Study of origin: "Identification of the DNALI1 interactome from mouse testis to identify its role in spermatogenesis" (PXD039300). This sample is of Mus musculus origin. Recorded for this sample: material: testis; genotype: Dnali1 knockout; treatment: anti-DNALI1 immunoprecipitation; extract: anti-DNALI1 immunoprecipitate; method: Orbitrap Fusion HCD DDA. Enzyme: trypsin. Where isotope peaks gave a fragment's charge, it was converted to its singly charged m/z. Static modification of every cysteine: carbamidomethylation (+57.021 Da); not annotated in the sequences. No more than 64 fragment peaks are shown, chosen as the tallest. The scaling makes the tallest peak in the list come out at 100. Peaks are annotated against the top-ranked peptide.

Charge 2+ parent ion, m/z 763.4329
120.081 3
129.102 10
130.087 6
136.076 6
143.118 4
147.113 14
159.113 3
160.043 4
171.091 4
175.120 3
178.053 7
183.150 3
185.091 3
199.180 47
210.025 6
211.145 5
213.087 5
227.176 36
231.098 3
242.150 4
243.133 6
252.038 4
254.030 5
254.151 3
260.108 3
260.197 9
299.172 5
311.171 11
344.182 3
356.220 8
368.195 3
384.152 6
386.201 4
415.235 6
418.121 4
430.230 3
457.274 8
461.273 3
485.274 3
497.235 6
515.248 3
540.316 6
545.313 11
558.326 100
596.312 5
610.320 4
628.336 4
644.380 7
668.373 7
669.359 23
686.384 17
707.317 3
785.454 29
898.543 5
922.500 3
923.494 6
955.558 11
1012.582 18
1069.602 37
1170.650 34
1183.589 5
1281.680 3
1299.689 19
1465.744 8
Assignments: nothing assigned
Interpretation: unknown
Measured neutral mass: 1524.851 Da